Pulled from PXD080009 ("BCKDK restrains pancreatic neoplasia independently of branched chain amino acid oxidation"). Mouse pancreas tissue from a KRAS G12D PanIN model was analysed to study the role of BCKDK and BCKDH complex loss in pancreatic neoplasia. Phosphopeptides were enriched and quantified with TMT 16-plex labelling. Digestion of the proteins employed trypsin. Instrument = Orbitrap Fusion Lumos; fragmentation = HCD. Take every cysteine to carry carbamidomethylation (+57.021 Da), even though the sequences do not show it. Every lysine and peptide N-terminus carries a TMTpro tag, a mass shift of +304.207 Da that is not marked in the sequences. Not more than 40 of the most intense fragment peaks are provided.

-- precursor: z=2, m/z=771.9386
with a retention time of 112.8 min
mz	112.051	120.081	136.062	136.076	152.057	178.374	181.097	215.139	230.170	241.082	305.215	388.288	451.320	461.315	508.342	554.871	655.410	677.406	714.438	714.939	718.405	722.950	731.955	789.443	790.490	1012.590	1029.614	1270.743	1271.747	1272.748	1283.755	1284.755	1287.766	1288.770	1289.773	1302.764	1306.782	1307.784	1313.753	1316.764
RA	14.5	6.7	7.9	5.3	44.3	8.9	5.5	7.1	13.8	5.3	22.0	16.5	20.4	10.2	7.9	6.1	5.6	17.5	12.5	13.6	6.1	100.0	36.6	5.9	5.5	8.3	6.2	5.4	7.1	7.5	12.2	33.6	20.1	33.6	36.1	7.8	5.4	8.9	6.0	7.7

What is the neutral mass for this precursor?
Neutral mass: 1541.863 Da; formula: (m/z − 1.00728) × 2.

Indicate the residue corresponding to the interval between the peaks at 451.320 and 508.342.
Observed 57.022, residue mass 57.021, matched to glycine (G).

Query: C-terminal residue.
K (lysine).

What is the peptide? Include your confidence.
RFS(ph)LFGK
Estimated confidence: probable

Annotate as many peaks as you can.
* 722.950 = precursor-H3PO4++
* 305.215 = intact tag
* 451.320 = y1
* 677.406 = b3-H3PO4
* 461.315 = b1
* 508.342 = y2
* 120.081 = imm. F
* 655.410 = y3
* 790.490 = b4-H3PO4

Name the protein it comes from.
Spectrin beta chain, non-erythrocytic 1 (Sptbn1, Q62261), residues 2355 to 2361 (shared; other genes: 1).

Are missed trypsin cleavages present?
1 missed: after R1.

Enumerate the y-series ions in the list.
y1, y2 and y3.

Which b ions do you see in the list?
b1.